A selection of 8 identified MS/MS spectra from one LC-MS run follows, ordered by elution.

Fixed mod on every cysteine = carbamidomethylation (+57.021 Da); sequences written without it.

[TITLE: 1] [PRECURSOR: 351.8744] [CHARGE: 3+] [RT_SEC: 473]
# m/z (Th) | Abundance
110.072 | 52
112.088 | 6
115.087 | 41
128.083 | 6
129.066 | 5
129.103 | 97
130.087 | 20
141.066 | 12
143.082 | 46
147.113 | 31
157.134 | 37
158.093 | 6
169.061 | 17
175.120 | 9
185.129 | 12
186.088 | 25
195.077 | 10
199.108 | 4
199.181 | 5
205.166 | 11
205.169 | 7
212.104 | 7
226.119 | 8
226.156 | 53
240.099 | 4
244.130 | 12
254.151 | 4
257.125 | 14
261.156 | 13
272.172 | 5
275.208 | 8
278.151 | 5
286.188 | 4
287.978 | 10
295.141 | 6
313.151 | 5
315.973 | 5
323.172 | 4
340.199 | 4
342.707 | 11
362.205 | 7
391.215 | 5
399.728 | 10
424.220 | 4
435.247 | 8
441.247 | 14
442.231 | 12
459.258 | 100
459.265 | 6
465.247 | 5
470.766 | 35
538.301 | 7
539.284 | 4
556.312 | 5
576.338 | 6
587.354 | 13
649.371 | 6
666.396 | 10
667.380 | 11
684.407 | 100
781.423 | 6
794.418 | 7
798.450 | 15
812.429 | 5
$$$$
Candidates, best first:
- IAANPKPTNK (confident)
PTMs: none | Matched intensity: 77% | Cleavages seen: 9 of 9 | Species: Homo sapiens
Peak identities: 115.087 = internal AA-CO, 129.103 = y1-H2O, 130.087 = y1-NH3, 143.082 = internal AA, 147.113 = y1, 157.134 = a2, 158.093 = internal AN-CO, 185.129 = b2, 186.088 = internal AN, 199.108 = internal PT, 212.104 = internal NP, 226.156 = internal PK, 244.130 = y2-NH3, 257.125 = internal AAN, 261.156 = y2, 295.141 = internal PTN-H2O, 313.151 = internal PTN, 340.199 = internal NPK, 342.707 = y6++, 362.205 = y3, 391.215 = y7-NH3++, 399.728 = y7++, 435.247 = y8++, 441.247 = y4-H2O, 442.231 = y4-NH3, 459.258 = y4, 470.766 = y9++, 538.301 = internal PKPTN, 587.354 = y5, 666.396 = y6-H2O, 667.380 = y6-NH3, 684.407 = y6, 781.423 = y7-NH3, 798.450 = y7

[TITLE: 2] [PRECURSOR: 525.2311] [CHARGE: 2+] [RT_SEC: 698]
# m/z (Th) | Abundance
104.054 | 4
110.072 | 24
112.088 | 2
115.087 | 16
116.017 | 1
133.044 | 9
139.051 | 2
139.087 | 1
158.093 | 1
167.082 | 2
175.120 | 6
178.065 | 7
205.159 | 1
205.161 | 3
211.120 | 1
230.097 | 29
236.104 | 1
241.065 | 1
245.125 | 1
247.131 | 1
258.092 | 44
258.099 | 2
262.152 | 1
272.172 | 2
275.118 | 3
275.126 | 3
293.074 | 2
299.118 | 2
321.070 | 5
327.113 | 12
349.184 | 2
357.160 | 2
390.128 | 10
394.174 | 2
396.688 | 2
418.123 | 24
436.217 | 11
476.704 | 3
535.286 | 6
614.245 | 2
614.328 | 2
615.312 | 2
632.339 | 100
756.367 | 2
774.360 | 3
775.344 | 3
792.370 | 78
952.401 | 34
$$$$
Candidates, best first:
- PCCPVSSSR (confident)
PTMs: only the fixed ones | Matched intensity: 80% | Cleavages seen: 8 of 8 | Species: Homo sapiens
Peak identities: 112.088 = immonium R-NH3, 133.044 = immonium C(cam), 158.093 = y1-NH3, 175.120 = y1, 230.097 = a2, 245.125 = y2-NH3, 258.092 = b2, 262.152 = y2, 293.074 = internal CC-CO, 321.070 = internal CC, 349.184 = y3, 357.160 = internal CPV, 390.128 = a3, 396.688 = y7++, 418.123 = b3, 436.217 = y4, 476.704 = y8++, 535.286 = y5, 614.245 = b5, 614.328 = y6-H2O, 615.312 = y6-NH3, 632.339 = y6, 774.360 = y7-H2O, 775.344 = y7-NH3, 792.370 = y7, 952.401 = y8

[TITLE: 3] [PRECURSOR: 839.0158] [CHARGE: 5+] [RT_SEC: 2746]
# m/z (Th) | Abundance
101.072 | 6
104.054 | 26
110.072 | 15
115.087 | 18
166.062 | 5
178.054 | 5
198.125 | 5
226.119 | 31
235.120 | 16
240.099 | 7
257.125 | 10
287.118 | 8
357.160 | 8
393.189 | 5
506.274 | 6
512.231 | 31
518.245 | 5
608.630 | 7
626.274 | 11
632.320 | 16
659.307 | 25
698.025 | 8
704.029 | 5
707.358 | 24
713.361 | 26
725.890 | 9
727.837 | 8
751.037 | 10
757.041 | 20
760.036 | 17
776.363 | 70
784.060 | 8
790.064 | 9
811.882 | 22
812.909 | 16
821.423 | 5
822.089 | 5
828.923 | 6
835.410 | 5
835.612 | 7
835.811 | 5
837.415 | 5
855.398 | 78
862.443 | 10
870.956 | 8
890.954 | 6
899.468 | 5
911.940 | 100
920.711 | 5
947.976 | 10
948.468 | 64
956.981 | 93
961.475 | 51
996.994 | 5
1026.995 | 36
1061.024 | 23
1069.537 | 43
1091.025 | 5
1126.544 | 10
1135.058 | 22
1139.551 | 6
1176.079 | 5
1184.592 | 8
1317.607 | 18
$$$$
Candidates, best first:
- ACLKRREEEKVSGVVGDPQMVLSAPHPGLSEAHNPAGHM (fairly confident)
PTMs: only the fixed ones | Matched intensity: 52% | Cleavages seen: 13 of 38 | Species: Homo sapiens
Peak identities: 101.072 = immonium Q, 104.054 = immonium M, 110.072 = immonium H, 198.125 = internal PQ-CO, 226.119 = internal PQ, 235.120 = internal PH, 287.118 = y2, 357.160 = internal PQM, 393.189 = internal SAPH, 512.231 = y5, 626.274 = y6, 659.307 = y13++, 727.837 = y14++, 760.036 = y22+++, 776.363 = y15++, 811.882 = y16++, 835.612 = prec-NH3^5, 835.811 = prec-NH3^5 isotope, 855.398 = y17++, 911.940 = y18++, 961.475 = y19++, 1026.995 = y20++, 1091.025 = y21++, 1139.551 = y22++, 1317.607 = y13

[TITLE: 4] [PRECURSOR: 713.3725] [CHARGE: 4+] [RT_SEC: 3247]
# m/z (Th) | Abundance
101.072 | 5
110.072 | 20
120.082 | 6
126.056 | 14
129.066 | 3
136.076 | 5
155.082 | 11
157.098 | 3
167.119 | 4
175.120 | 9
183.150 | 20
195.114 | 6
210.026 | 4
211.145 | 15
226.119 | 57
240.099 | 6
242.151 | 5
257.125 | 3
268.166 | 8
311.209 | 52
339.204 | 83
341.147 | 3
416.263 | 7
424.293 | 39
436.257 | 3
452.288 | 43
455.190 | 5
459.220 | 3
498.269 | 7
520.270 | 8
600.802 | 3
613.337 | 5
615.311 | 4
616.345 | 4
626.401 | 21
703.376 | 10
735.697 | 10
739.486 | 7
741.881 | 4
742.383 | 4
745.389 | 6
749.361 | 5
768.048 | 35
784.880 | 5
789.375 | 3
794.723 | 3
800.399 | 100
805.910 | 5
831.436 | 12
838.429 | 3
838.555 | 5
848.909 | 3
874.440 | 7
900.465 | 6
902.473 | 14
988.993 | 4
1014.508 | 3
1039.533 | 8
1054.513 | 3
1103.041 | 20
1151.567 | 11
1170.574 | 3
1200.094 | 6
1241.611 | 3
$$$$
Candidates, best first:
- LPGAIPPPMSAAHQLQAMHAQSAELQR (confident)
PTMs: none | Matched intensity: 82% | Cleavages seen: 20 of 26 | Species: Homo sapiens
Peak identities: 101.072 = immonium Q, 110.072 = immonium H, 129.066 = internal GA, 155.082 = internal PG, 167.119 = internal PP-CO, 175.120 = y1, 183.150 = a2, 195.114 = internal PP, 211.145 = b2, 226.119 = internal PGA, 242.151 = internal QL, 268.166 = b3, 311.209 = a4, 339.204 = b4, 416.263 = y3, 424.293 = a5, 436.257 = internal PGAIP, 452.288 = b5, 520.270 = y9++, 616.345 = y5, 703.376 = y6, 735.697 = y20+++, 741.881 = y13++, 742.383 = y13++ isotope, 768.048 = y21+++, 800.399 = y22+++, 805.910 = y14++, 831.436 = y7, 874.440 = y15++, 902.473 = y8, 988.993 = y18++, 1039.533 = y9, 1054.513 = y19++, 1103.041 = y20++, 1151.567 = y21++, 1170.574 = y10, 1200.094 = y22++, 1241.611 = y11

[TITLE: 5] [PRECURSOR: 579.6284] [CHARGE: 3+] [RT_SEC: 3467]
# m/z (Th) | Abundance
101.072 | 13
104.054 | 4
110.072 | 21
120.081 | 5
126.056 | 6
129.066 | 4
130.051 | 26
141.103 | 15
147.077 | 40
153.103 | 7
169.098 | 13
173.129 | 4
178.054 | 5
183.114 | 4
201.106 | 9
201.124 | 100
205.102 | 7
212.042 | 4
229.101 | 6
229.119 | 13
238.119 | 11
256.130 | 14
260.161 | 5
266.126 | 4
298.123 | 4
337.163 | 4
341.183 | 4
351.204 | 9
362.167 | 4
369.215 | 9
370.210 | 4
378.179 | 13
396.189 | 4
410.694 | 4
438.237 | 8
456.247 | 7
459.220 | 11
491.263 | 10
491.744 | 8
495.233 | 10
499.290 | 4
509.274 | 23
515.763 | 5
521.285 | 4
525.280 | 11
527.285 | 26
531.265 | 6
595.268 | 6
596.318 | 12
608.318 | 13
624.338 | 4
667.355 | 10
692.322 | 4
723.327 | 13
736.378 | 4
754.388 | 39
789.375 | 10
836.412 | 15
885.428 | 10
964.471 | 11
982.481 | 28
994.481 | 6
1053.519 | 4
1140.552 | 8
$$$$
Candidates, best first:
- DLPASLSAPMSAAHQLQ (confident)
PTMs: none | Matched intensity: 69% | Cleavages seen: 11 of 16 | Species: Homo sapiens
Peak identities: 101.072 = immonium Q, 104.054 = immonium M, 110.072 = immonium H, 129.066 = y1-H2O, 130.051 = y1-NH3, 141.103 = internal PA-CO, 147.077 = y1, 169.098 = internal PA, 201.106 = internal PM-CO, 201.124 = a2, 229.101 = internal PM, 229.119 = b2, 238.119 = internal PAS-H2O, 256.130 = internal PAS, 260.161 = y2, 266.126 = internal HQ, 337.163 = internal AHQ, 369.215 = internal LPAS, 370.210 = y3-H2O, 456.247 = internal PASLS, 491.744 = y9++, 525.280 = y4, 527.285 = internal PASLSA, 595.268 = internal PMSAAH, 596.318 = y5, 667.355 = y6, 736.378 = y7-H2O, 754.388 = y7, 885.428 = y8, 964.471 = y9-H2O, 982.481 = y9, 1053.519 = y10, 1140.552 = y11

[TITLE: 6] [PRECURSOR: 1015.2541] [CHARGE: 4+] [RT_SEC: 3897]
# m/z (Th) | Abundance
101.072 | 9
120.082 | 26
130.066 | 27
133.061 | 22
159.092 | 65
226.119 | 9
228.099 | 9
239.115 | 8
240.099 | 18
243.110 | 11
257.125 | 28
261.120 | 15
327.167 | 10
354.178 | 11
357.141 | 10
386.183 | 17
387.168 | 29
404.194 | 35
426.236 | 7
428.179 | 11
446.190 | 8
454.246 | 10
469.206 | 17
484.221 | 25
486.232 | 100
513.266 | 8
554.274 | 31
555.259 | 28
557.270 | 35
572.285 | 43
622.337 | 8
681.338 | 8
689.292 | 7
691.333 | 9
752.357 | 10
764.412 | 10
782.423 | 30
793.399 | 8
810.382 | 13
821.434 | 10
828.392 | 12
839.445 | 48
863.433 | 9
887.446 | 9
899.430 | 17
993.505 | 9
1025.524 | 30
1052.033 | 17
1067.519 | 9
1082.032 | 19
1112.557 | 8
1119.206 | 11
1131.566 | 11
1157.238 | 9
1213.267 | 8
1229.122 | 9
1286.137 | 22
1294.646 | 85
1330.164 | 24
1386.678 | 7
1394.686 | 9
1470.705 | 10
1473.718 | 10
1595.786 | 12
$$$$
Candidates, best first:
- QQFPAPLGWSGTEAPTQVTVETHPVQETTFHVAPQQN (confident)
PTMs: none | Matched intensity: 81% | Cleavages seen: 18 of 36 | Species: Homo sapiens
Peak identities: 101.072 = a1, 120.082 = immonium F, 133.061 = y1, 159.092 = immonium W, 226.119 = internal PQ, 239.115 = b2-H2O, 240.099 = b2-NH3, 243.110 = y2-H2O, 257.125 = b2, 261.120 = y2, 327.167 = internal PTQ, 354.178 = internal PQQ, 386.183 = b3-H2O, 387.168 = b3-NH3, 404.194 = b3, 426.236 = internal PTQV, 454.246 = internal PLGW, 469.206 = y4-NH3, 484.221 = b4-NH3, 486.232 = y4, 554.274 = b5-H2O, 555.259 = b5-NH3, 557.270 = y5, 572.285 = b5, 622.337 = internal PAPLGW, 691.333 = y12-H2O++, 764.412 = b7-H2O, 782.423 = b7, 793.399 = y7, 821.434 = b8-H2O, 839.445 = b8, 863.433 = y23+++, 1025.524 = b9, 1082.032 = y19++, 1112.557 = b10, 1131.566 = y20++, 1286.137 = y23-NH3++, 1294.646 = y23++, 1330.164 = b25++, 1394.686 = y25++, 1470.705 = b14, 1473.718 = y27++, 1595.786 = y14

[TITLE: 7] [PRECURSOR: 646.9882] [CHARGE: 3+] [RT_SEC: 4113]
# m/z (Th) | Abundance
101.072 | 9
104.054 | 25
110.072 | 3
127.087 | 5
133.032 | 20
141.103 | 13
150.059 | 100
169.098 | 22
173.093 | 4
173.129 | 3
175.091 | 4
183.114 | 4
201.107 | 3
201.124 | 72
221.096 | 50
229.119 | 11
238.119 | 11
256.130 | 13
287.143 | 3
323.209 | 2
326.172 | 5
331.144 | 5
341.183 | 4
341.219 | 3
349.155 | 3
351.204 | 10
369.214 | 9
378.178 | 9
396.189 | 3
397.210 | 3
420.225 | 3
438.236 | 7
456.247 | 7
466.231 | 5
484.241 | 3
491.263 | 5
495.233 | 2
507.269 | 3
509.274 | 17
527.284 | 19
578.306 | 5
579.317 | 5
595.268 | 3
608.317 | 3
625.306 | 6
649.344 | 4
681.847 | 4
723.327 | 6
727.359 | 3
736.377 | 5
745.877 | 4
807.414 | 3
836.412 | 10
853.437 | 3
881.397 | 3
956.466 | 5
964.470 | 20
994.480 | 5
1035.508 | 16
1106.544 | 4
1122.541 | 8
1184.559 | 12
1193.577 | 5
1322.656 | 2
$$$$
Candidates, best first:
- DLPASLSAPMSAAHQLQAM (confident)
PTMs: none | Matched intensity: 65% | Cleavages seen: 10 of 18 | Species: Homo sapiens
Peak identities: 101.072 = immonium Q, 104.054 = immonium M, 110.072 = immonium H, 141.103 = internal PA-CO, 150.059 = y1, 169.098 = internal PA, 201.124 = a2, 221.096 = y2, 229.119 = b2, 238.119 = internal PAS-H2O, 256.130 = internal PAS, 326.172 = b3, 331.144 = y3-H2O, 349.155 = y3, 369.214 = a4, 397.210 = b4, 456.247 = a5, 466.231 = b5-H2O, 484.241 = b5, 507.269 = internal HQLQ, 527.284 = internal PASLSA, 579.317 = b6-H2O, 595.268 = internal PMSAAH, 727.359 = y6, 956.466 = y9, 1184.559 = y11

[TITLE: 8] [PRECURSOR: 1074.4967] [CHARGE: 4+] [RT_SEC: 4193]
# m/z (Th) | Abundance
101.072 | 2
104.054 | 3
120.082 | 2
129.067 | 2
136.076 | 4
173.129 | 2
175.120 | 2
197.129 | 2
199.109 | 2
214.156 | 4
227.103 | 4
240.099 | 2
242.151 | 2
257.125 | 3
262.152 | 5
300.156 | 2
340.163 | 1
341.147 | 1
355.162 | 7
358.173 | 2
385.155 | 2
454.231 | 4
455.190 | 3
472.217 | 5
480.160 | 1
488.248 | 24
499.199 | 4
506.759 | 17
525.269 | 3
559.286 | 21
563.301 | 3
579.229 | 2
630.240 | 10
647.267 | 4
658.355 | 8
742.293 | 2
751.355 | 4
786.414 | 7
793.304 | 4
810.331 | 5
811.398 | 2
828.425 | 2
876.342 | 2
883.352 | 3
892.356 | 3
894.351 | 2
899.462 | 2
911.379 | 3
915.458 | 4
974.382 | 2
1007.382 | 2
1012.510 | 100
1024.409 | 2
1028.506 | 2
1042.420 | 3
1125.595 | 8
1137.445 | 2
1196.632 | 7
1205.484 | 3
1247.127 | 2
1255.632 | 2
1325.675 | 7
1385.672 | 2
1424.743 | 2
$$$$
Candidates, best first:
- [Acetyl]-QYRQICNMYTMYSMMNVGQTAEKVEALPEQVAPESR (fairly confident)
PTMs: acetylation on the N-terminus | Matched intensity: 73% | Cleavages seen: 12 of 35 | Species: Homo sapiens
Peak identities: 101.072 = immonium Q, 104.054 = immonium M, 136.076 = immonium Y, 175.120 = y1, 199.109 = internal PE-CO, 214.156 = internal QI-CO, 227.103 = internal PE, 242.151 = internal QI, 262.152 = y2, 300.156 = internal VEA, 355.162 = internal PEQ, 358.173 = internal GQTA, 454.231 = internal PEQV, 488.248 = y4, 506.759 = y9++, 525.269 = internal PEQVA, 559.286 = y5, 563.301 = y10++, 658.355 = y6, 786.414 = y7, 915.458 = y8, 1012.510 = y9, 1125.595 = y10, 1196.632 = y11, 1325.675 = y12, 1424.743 = y13

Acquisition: The sample was prepared from Homo sapiens. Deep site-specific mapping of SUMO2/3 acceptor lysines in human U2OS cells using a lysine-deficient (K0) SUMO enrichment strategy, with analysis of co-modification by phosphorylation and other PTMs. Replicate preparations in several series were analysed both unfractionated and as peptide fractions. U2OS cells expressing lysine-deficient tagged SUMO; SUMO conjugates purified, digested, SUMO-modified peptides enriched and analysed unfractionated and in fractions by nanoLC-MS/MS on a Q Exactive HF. Fragmented by HCD.